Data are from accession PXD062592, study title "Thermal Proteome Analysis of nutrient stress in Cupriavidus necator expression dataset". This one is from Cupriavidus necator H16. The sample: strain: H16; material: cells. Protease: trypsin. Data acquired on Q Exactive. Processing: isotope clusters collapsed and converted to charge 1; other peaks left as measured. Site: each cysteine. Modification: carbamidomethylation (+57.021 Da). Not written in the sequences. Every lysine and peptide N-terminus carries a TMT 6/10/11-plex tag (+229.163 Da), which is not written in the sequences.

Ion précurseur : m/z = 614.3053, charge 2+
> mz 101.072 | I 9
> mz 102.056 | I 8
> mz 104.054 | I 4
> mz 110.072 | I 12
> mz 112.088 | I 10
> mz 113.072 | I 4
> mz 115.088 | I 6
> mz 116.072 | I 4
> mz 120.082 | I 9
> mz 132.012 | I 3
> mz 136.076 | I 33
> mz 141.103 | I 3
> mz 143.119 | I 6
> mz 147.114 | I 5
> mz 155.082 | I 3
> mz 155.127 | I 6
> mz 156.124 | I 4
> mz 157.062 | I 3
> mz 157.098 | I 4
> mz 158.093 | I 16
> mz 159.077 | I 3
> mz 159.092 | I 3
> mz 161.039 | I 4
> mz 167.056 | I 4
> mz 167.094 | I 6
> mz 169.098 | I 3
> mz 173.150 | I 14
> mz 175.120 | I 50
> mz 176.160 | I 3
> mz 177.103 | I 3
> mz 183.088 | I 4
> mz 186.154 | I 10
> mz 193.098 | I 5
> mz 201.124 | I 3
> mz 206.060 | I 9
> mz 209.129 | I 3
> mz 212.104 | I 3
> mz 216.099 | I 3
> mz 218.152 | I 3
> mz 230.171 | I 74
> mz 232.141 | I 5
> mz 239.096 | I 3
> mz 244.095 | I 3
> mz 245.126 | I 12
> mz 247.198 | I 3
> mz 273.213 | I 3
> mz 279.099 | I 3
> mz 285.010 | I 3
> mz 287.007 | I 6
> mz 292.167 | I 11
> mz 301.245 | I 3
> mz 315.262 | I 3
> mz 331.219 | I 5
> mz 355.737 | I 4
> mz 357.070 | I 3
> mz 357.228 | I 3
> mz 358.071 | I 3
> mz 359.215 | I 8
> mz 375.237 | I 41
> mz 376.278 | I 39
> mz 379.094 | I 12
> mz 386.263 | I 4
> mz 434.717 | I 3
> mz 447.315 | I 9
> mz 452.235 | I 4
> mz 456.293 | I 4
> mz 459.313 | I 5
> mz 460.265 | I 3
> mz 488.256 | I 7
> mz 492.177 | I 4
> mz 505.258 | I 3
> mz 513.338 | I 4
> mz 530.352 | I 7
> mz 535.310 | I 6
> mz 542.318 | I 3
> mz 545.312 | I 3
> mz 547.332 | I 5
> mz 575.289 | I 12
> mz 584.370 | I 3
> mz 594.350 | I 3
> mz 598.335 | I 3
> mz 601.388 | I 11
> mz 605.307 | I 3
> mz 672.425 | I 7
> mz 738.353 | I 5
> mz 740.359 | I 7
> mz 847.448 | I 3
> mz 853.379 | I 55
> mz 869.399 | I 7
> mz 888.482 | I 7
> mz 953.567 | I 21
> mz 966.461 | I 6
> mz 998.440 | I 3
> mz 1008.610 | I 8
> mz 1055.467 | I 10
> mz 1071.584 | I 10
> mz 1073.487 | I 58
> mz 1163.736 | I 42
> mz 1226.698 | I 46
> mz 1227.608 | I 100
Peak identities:
1227.608,precursor
230.171,cleaved tag
853.379,b5
175.120,y1
375.237,y3
136.076,immonium Y
158.093,y1-NH3
575.289,b3
245.126,y2-NH3
112.088,immonium R-NH3
359.215,b1
102.056,immonium E
488.256,b2
869.399,y7
740.359,y6
966.461,b6
331.219,a1
738.353,b4
605.307,precursor-H2O(2+)
357.228,y3-H2O
460.265,a2
Suggested sequence: EESYDLSR (confident)
Modified residues: only the fixed ones; Monoisotopic mass: 1226.5982 Da; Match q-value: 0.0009; Protein match: DNA-directed RNA polymerase subunit beta (rpoB, Q0K606); Location: 396-403; Taxon: Cupriavidus necator